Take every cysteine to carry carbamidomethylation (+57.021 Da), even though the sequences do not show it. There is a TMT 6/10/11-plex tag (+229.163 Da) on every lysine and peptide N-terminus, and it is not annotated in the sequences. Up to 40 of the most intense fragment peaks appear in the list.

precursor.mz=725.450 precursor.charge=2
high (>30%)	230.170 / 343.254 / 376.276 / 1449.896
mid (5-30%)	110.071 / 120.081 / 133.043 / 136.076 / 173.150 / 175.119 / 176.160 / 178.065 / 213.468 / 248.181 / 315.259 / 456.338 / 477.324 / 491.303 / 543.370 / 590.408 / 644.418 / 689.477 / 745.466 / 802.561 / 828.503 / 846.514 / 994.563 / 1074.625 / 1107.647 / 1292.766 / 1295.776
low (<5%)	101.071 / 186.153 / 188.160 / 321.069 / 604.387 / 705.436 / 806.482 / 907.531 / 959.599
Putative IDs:
  IISTTTLN(deam)K (prob. 99%)
Modifications: deamidation on N8
Calculated mass: 1448.8856 Da
Share of listed intensity explained: 76%
Bonds covered: 8 of 8
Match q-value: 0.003
Measured neutral mass: 1448.885 Da
Order not shown by the fragments: none
Fragment assignments:
* 230.17 = whole tag
* 315.26 = a1
* 343.25 = b1
* 376.28 = y1
* 456.34 = b2
* 491.30 = y2
* 543.37 = b3
* 604.39 = y3
* 644.42 = b4
* 705.44 = y4
* 745.47 = b5
* 806.48 = y5
* 828.50 = b6-18
* 846.51 = b6
* 907.53 = y6
* 959.60 = b7
* 994.56 = y7
* 1074.63 = b8
* 1107.65 = y8
* 1449.90 = precursor

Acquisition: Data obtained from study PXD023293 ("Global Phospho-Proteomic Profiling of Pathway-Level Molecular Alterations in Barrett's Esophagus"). Species sampled: Homo sapiens. Sample conditions: material: esophageal biopsy; multiplexed: Barrett's esophagus, paired adjacent normal and non-Barrett's control biopsies. The digesting enzyme was trypsin. The instrument was Q Exactive HF-X. Charge deconvolution was applied to those fragments whose charge was readable.